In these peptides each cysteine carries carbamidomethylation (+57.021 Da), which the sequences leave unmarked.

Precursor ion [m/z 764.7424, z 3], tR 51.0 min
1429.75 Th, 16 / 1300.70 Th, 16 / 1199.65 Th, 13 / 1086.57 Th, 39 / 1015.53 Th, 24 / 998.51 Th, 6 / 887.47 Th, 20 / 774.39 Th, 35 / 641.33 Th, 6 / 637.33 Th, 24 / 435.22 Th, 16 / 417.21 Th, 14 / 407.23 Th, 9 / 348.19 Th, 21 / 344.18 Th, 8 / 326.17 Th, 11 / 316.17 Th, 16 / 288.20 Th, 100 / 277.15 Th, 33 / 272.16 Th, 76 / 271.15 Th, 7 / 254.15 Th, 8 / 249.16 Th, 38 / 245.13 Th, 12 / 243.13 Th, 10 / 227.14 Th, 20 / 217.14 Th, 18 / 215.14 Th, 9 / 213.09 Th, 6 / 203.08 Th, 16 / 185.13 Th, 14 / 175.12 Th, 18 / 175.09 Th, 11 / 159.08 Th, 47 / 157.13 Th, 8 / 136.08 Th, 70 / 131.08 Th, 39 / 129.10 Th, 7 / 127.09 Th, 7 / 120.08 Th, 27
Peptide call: SALYLAMIETLAQLHSFDLR (99%)
Modified residues: none; Elemental formula: C104H166N26O30S; Calculated monoisotopic mass: 2291.1984 Da; Bonds covered: 13 of 19; Neutral mass: 2291.205 Da; Residues the ladder does not order: S1-A2, L5-I8, S16-D18
Assigned peaks: 120.08: immonium F, 131.08: a2, 136.08: immonium Y, 157.13: int(AL-CO), 159.08: b2, 175.09: int(AM-CO), 175.12: y1, 185.13: int(AL), 203.08: int(AM), 215.14: int(TL), 217.14: int(MI-CO), 243.13: int(IE), 245.13: int(MI), 249.16: int(LY-CO), 254.15: b3-H2O, 272.16: b3, 277.15: int(LY), 288.20: y2, 316.17: int(LAM), 326.17: int(IET-H2O), 344.18: int(IET), 348.19: int(ALY), 407.23: a4, 417.21: b4-H2O, 435.22: b4, 637.33: y5, 774.39: y6, 887.47: y7, 998.51: y8-NH3, 1015.53: y8, 1086.57: y9, 1199.65: y10, 1300.70: y11, 1429.75: y12

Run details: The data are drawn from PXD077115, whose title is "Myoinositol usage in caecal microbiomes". The biological source of the sample is Gallus gallus. Recorded for this sample: material: enrichment culture cell pellet from caecal digesta; treatment: 13C-labelled myo-inositol, 1 mM; dose: 1 mM; time: 8 hour incubation; medium: anaerobic minimal medium, 39 °C. Peptides were produced with trypsin as the protease. Run on Q Exactive HF, fragmented with HCD.